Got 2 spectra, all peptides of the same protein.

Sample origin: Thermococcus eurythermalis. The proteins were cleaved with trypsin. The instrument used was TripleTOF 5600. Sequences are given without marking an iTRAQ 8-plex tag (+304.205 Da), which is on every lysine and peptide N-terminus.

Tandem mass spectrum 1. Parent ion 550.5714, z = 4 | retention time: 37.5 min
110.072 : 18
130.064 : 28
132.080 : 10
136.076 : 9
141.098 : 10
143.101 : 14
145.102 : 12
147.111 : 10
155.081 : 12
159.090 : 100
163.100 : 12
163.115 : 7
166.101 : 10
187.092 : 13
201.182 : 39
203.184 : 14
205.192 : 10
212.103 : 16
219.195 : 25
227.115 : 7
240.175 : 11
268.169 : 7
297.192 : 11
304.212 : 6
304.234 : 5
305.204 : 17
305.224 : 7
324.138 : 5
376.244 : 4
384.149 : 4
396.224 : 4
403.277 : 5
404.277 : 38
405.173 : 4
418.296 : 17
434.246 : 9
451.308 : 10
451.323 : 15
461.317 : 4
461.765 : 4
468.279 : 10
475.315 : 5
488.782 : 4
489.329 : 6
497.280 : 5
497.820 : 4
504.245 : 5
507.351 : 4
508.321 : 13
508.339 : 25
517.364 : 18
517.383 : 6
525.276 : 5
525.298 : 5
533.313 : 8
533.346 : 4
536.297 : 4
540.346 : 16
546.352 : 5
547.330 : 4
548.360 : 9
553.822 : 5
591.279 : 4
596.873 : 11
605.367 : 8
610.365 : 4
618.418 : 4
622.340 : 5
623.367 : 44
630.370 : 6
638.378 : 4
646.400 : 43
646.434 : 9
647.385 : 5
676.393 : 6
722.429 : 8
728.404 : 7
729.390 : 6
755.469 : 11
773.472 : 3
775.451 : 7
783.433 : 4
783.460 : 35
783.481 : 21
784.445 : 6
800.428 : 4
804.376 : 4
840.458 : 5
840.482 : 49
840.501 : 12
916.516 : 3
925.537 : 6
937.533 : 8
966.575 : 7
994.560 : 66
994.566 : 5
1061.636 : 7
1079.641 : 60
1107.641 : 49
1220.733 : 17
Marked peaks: 451.323 -> y(1) | 508.339 -> y(2) | 623.367 -> y(3) | 722.429 -> y(4) | 404.277 -> b(1) | 517.364 -> b(2) | 646.400 -> b(3) | 783.460 -> b(4) | 840.482 -> b(5) | 937.533 -> b(6) | 994.560 -> b(7) | 1107.641 -> b(8) | 1220.733 -> b(9) | 605.367 -> y(3)-H2O | 488.782 -> b(7)-H2O++ | 618.418 -> a(3) | 755.469 -> a(4) | 1079.641 -> a(8) | 155.081 -> internal-GP | 212.103 -> internal-GPG | 110.072 -> immonium H | 159.090 -> immonium W
Putative peptide: VLEHGPGLIAWVDGK (prob. 0.99)

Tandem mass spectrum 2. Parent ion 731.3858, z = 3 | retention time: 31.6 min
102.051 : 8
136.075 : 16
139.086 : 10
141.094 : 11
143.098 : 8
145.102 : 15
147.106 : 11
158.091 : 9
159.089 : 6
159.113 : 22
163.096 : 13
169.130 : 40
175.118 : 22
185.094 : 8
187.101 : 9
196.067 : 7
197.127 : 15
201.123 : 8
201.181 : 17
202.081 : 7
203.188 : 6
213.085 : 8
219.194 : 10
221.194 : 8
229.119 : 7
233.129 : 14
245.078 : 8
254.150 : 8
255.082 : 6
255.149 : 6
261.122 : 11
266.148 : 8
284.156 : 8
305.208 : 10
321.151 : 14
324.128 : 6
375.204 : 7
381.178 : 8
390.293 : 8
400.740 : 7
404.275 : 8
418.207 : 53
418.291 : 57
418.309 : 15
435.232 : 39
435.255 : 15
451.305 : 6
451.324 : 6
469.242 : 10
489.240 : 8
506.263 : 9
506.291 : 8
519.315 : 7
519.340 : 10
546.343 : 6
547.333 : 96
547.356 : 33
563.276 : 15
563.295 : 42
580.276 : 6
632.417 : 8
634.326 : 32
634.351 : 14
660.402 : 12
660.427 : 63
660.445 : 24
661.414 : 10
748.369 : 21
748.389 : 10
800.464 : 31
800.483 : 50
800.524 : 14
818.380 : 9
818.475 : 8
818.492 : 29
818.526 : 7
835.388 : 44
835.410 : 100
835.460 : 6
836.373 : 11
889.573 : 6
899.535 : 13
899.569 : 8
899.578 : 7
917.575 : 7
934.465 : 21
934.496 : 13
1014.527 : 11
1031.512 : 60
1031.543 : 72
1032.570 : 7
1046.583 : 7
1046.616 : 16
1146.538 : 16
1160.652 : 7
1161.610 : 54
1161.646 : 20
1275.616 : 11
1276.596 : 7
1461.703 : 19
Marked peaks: 175.118 -> y(1) | 435.232 -> y(3) | 506.263 -> y(4) | 563.295 -> y(5) | 634.326 -> y(6) | 748.369 -> y(7) | 835.410 -> y(8) | 418.207 -> y(8)++ | 934.465 -> y(9) | 1031.512 -> y(10) | 1146.538 -> y(11) | 1275.616 -> y(12) | 1461.703 -> y(14) | 418.291 -> b(1) | 547.333 -> b(2) | 660.427 -> b(3) | 818.492 -> b(5) | 917.575 -> b(6) | 1046.616 -> b(7) | 1161.646 -> b(8) | 158.091 -> y(1)-NH3 | 321.151 -> y(2)-NH3 | 489.240 -> y(4)-NH3 | 818.380 -> y(8)-NH3 | 800.483 -> b(5)-H2O | 899.535 -> b(6)-H2O | 519.340 -> a(2) | 632.417 -> a(3) | 197.127 -> internal-PV | 201.123 -> internal-VE-CO | 202.081 -> internal-SN | 213.085 -> internal-DP | 229.119 -> internal-VE | 233.129 -> internal-PY-CO | 245.078 -> internal-ED | 261.122 -> internal-PY | 469.242 -> internal-PVSNA | 136.075 -> immonium Y
Putative peptide: LELASVEDPVSNAGAPYR (prob. 0.99)

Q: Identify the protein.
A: Uncharacterized protein (TEU_08005, A0A097QUZ2).

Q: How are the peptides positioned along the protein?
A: LELASVEDPVSNAGAPYR (165-182), VLEHGPGLIAWVDGK (209-223).

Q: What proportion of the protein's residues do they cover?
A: 9% (33 of 358 residues).